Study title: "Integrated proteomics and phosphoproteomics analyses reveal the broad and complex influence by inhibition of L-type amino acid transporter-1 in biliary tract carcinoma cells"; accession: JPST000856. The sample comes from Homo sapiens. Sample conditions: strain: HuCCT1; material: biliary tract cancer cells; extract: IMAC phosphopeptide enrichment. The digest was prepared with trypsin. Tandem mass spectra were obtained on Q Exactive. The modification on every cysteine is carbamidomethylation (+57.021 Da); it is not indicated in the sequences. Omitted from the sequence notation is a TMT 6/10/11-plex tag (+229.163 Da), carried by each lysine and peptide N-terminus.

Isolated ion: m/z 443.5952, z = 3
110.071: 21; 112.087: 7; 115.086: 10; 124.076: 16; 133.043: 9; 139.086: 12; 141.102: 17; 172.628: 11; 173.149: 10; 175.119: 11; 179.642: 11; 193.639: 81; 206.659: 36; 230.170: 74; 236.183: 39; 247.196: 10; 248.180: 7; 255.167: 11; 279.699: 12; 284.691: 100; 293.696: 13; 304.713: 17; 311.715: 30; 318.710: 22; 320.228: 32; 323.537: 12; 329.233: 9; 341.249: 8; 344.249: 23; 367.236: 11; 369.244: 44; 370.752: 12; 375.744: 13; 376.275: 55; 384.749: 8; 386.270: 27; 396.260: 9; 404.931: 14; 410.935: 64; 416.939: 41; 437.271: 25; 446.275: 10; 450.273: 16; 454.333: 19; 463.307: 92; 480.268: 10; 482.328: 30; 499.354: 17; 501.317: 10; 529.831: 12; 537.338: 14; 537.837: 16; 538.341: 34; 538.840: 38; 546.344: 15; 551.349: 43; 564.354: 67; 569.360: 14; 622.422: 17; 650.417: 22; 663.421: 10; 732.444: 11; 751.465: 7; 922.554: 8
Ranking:
1. RIS(ph)VTSK (0.90)
2. RLS(ph)VTSK (0.10)
These differ only by I and L, which have the same mass.
Formula: C49[13C]8H104N13[15N]2O18P; Calculated monoisotopic mass: 1327.7630 Da; Intensity explained: 43%; Bonds covered: 6 of 6; Precursor neutral mass: 1327.764 Da; Residues the ladder does not order: none
Peak identities (top candidate):
* 112.087 = R-17 immonium
* 193.639 = b1(2+)
* 230.170 = whole tag
* 284.691 = b3-98(2+)
* 376.275 = y1
* 384.749 = b5-98(2+)
* 386.270 = b1
* 410.935 = p-98(3+)
* 463.307 = y2
* 482.328 = b2-17
* 499.354 = b2
* 546.344 = y3-18
* 564.354 = y3
* 663.421 = y4
* 732.444 = y5-98